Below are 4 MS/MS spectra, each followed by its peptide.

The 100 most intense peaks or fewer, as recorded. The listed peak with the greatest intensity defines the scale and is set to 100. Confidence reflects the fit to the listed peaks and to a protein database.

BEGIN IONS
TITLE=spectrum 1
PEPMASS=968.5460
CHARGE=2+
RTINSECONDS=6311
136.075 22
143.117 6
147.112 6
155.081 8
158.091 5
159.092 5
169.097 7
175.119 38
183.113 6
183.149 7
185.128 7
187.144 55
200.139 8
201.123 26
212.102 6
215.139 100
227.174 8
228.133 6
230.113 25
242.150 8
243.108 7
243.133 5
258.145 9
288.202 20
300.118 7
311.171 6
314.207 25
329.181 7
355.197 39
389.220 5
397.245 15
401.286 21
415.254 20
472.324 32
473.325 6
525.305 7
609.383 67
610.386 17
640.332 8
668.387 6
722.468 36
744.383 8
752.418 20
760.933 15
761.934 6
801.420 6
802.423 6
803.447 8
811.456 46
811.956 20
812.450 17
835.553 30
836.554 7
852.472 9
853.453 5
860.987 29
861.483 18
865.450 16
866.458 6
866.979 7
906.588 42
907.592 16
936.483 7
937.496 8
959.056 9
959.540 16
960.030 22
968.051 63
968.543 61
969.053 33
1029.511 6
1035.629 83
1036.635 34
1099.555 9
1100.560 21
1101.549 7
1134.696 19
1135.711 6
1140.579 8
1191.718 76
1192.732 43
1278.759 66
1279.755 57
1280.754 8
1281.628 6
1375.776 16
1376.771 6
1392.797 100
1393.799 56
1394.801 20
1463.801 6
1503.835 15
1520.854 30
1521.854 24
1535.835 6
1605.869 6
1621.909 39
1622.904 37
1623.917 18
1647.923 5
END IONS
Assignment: TLVTQNSGVEALIHAILR via the M+1 peak
Estimated probability: 90%
Cleavages seen: 16 of 17
Taxon: Homo sapiens
Explained peaks:
- 175.12: y1
- 288.20: y2
- 401.29: y3
- 472.32: y4
- 609.38: y5
- 722.47: y6
- 835.55: y7
- 906.59: y8
- 1035.63: y9
- 1134.70: y10
- 1191.72: y11
- 1278.76: y12
- 1392.80: y13
- 1520.85: y14
- 760.93: y14^2+
- 1621.91: y15
- 811.46: y15^2+
- 860.99: y16^2+
- 215.14: b2
- 314.21: b3
- 415.25: b4
- 744.38: b7
- 1029.51: b10
- 1100.56: b11
- 1463.80: b14
- 1647.92: b16
- 158.09: y1-17
- 1375.78: y13-17
- 1503.84: y14-17
- 752.42: y14-17^2+
- 852.47: y16-17^2+
- 397.25: b4-18
- 525.31: b5-18
- 640.33: b6-17
- 187.14: a2
- 959.06: p-18^2+
- 959.54: p-17^2+
- 968.05: p^2+
- 183.11: internal-VT-18
- 185.13: internal-AL
- 201.12: internal-VT
- 212.10: internal-TQ-18
- 227.17: internal-LI
- 230.11: internal-TQ
- 243.11: internal-QN
- 311.17: internal-VTQ-18
- 329.18: internal-VTQ
- 473.33: y4 iso1
- 610.39: y5 iso1
- 811.96: y15^2+ iso1
- 812.45: y15^2+ iso2
- 836.55: y7 iso1
- 861.48: y16^2+ iso1
- 907.59: y8 iso1
- 1036.64: y9 iso1
- 1192.73: y11 iso1
- 1279.76: y12 iso1
- 1280.75: y12 iso2
- 1376.77: y13-17 iso1
- 1393.80: y13 iso1
- 1394.80: y13 iso2
- 1521.85: y14 iso1
- 1622.90: y15 iso1
- 1623.92: y15 iso2

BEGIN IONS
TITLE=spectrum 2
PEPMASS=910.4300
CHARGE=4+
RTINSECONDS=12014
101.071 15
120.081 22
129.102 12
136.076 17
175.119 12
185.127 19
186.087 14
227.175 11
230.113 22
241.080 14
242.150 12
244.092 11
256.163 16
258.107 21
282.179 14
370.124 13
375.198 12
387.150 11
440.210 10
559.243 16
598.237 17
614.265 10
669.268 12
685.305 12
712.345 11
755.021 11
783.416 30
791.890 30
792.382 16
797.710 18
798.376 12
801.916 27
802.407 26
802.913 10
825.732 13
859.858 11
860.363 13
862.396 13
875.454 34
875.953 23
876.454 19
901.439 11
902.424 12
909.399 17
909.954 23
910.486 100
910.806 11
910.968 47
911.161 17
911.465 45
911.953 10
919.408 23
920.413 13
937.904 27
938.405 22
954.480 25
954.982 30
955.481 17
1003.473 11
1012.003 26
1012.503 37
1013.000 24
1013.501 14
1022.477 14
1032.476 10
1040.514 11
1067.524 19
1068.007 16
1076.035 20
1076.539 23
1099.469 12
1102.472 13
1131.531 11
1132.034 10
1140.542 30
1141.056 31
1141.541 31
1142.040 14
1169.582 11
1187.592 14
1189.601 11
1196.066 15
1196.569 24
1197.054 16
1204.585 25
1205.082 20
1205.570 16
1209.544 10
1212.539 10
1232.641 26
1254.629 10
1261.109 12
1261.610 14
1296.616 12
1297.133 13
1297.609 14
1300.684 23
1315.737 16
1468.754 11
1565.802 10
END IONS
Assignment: QEELDAMTQALQEQDSAFGAVHAQMHAAVGQLGR via the M+1 peak
Estimated probability: 85%
Lower-ranked matches: something else (confidence 15%)
Cleavages seen: 12 of 33
Taxon: Homo sapiens
Explained peaks:
- 175.12: y1
- 801.92: y16^2+
- 875.45: y17^2+
- 954.48: y19^2+
- 1012.00: y20^2+
- 1076.04: y21^2+
- 1140.54: y22^2+
- 1204.59: y23^2+
- 1261.11: y24^2+
- 1296.62: y25^2+
- 258.11: b2
- 387.15: b3
- 1003.47: y20-17^2+
- 1067.52: y21-17^2+
- 1131.53: y22-18^2+
- 1196.07: y23-17^2+
- 241.08: b2-17
- 370.12: b3-17
- 598.24: b5-17
- 669.27: b6-17
- 1099.47: b10-18
- 1212.54: b11-18
- 101.07: a1
- 230.11: a2
- 242.15: internal-AAV
- 375.20: internal-FGAV
- 120.08: immonium F
- 875.95: y17^2+ iso1
- 876.45: y17^2+ iso2
- 954.98: y19^2+ iso1
- 955.48: y19^2+ iso2
- 1012.50: y20^2+ iso1
- 1013.00: y20^2+ iso2
- 1013.50: y20^2+ iso3
- 1076.54: y21^2+ iso1
- 1132.03: y22-18^2+ iso1
- 1196.57: y23-17^2+ iso1
- 1205.08: y23^2+ iso1
- 1261.61: y24^2+ iso1

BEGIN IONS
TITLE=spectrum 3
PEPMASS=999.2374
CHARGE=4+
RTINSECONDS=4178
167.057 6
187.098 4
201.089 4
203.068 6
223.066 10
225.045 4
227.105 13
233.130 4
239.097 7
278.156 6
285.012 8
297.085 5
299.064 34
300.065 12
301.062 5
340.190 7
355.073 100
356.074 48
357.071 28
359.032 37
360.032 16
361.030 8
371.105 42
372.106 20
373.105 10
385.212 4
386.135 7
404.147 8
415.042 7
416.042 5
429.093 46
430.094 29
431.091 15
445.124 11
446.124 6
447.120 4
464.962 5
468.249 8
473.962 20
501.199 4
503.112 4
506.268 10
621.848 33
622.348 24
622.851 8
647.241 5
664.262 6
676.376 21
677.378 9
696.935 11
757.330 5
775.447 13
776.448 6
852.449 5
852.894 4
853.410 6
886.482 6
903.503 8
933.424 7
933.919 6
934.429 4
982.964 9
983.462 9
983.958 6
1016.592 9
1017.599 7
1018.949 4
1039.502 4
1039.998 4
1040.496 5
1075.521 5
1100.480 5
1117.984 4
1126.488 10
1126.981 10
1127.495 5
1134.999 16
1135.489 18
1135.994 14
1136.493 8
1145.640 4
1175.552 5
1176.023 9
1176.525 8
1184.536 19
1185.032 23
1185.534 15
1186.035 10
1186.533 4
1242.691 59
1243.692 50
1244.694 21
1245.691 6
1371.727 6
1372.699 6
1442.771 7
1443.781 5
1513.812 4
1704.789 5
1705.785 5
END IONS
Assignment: DSSNPYPNFNFNISHQGDYAVLAAEPELQVGIDIMK
Estimated probability: 99%
Cleavages seen: 17 of 35
Taxon: Homo sapiens
Explained peaks:
- 278.16: y2
- 506.27: y4
- 676.38: y6
- 775.45: y7
- 903.50: y8
- 1016.59: y9
- 1145.64: y10
- 1242.69: y11
- 621.85: y11^2+
- 1371.73: y12
- 1442.77: y13
- 1513.81: y14
- 203.07: b2
- 404.15: b4
- 501.20: b5
- 664.26: b6
- 1135.00: b20^2+
- 1184.54: b21^2+
- 886.48: y8-17
- 386.14: b4-18
- 647.24: b6-17
- 1126.49: b20-17^2+
- 1176.02: b21-17^2+
- 340.19: internal-PEL
- 385.21: internal-LAAE
- 468.25: internal-PELQ
- 622.35: y11^2+ iso1
- 622.85: y11^2+ iso2
- 677.38: y6 iso1
- 776.45: y7 iso1
- 1017.60: y9 iso1
- 1126.98: b20-17^2+ iso1
- 1176.53: b21-17^2+ iso1
- 1185.03: b21^2+ iso1
- 1185.53: b21^2+ iso2
- 1186.04: b21^2+ iso3
- 1243.69: y11 iso1
- 1244.69: y11 iso2
- 1245.69: y11 iso3
- 1443.78: y13 iso1

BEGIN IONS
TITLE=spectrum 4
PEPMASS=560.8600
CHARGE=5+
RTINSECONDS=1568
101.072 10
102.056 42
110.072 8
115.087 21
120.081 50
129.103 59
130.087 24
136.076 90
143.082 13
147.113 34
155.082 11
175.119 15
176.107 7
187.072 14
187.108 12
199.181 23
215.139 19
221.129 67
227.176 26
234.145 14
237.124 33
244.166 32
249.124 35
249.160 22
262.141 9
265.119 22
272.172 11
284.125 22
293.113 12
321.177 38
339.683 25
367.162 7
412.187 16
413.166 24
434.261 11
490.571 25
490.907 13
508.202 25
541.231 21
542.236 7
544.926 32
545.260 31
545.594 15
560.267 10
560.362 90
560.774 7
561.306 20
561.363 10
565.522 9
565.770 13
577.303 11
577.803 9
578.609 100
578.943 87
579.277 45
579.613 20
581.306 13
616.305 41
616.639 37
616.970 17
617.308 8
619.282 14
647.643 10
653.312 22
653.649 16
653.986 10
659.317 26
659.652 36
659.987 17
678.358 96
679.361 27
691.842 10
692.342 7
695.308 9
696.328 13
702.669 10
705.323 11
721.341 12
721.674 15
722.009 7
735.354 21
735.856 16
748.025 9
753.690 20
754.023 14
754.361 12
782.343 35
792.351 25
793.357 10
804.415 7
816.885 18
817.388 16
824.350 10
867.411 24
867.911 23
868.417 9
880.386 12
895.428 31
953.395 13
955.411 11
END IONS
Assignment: TFYEPGEEITYSC[+57.0215]KPGYVSRGGM[+15.9949]R
Estimated probability: 90%
Cleavages seen: 7 of 23
Taxon: Homo sapiens
Explained peaks:
- 175.12: y1
- 659.65: y17^3+
- 702.67: y18^3+
- 249.12: b2
- 412.19: b3
- 541.23: b4
- 695.31: b6
- 824.35: b7
- 953.40: b8
- 221.13: a2
- 284.13: internal-EPG
- 413.17: internal-EPGE
- 102.06: immonium E
- 120.08: immonium F
- 136.08: immonium Y
- 542.24: b4 iso1
- 659.99: y17^3+ iso1

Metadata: The sample was sourced from Homo sapiens. Protease used: trypsin. Frag. method: HCD.